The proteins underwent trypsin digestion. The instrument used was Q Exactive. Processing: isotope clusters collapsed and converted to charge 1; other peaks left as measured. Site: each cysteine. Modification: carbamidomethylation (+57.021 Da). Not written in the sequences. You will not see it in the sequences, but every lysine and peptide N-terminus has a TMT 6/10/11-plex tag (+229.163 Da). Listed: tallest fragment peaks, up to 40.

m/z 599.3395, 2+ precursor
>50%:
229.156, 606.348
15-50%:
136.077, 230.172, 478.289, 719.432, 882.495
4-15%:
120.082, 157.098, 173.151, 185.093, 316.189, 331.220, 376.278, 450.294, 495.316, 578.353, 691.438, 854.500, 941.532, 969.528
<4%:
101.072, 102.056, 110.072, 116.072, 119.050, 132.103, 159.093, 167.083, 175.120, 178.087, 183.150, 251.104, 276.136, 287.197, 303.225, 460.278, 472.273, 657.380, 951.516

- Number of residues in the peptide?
  Residue count: 8.

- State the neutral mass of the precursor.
  Taking the proton mass 1.00728 off the m/z and then multiplying by 2 gives 1196.664 Da.

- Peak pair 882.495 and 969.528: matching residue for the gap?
  The two peaks differ by 87.033; this matches serine (S), residue mass 87.032.

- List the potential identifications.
  TFQLYSPL
Est. probability: 0.99

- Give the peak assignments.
  y1 132.103 | y2 229.156 | y3 316.189 | b1 331.220 | b2 478.289 | b3 606.348 | b4 719.432 | b5 882.495 | b6 969.528 | b2-H2O 460.278 | b6-H2O 951.516 | a1 303.225 | a2 450.294 | a3 578.353 | a4 691.438 | a5 854.500 | a6 941.532 | internal SP-CO 157.098 | internal SP-H2O 167.083 | internal SP 185.093 | internal YS 251.104 | internal FQ 276.136 | imm(Q) 101.072 | imm(F) 120.082 | imm(Y) 136.077 | whole tag 230.172

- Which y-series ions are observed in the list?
  y1, y2 and y3.